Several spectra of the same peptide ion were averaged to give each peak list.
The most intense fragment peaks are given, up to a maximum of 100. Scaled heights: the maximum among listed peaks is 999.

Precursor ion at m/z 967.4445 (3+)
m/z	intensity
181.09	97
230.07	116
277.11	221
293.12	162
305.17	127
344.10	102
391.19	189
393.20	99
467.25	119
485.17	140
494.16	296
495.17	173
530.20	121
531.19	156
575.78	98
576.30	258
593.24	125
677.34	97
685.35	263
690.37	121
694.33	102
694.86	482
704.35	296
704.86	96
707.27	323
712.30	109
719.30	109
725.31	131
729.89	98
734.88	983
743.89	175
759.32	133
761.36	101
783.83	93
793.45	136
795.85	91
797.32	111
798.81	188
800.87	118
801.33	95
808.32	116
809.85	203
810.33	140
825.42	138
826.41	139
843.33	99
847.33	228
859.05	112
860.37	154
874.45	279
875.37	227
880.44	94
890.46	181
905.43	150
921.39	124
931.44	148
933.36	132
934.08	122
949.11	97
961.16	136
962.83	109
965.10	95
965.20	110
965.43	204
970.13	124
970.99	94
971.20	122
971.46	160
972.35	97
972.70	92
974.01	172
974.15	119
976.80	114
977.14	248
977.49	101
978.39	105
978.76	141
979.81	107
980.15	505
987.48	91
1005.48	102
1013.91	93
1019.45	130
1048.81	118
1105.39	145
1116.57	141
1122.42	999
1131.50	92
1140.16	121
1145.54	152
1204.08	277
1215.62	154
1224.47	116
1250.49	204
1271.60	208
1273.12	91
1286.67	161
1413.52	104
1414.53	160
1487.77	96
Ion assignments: 277.11 [y3] | 494.16 [y5] | 593.24 [y6] | 707.27 [y7] | 808.32 [y8] | 1122.42 [y11] | 1414.53 [y13] | 576.30 [b5] | 704.35 [b6] | 761.36 [b7] | 874.45 [b8] | 1116.57 [b11] | 1215.62 [b12] | 1286.67 [b13] | 1105.39 [y11-NH3] | 530.20 [int PGC[Carbamidomethyl]TN]
Putative IDs:
1) YTTPLQGLGANVATVYQ[Deamidated]PGC[Carbamidomethyl]TNVGC[Carbamidomethyl]SGN - 0.98
Modified residues: deamidation on Q17, carbamidomethylation on C20 and carbamidomethylation on C25; Formula: C122H190N34O44S2; Monoisotopic mass: 2899.3117 Da; Backbone bonds with an ion: 14 of 27; Order taken from the database: Y1-L5, G9-N11, T14-V15, Y16-Q17, P18-C20, G24-C25, S26-N28

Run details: The sample was obtained from Zea mays. The technique used to fragment the peptides was CID.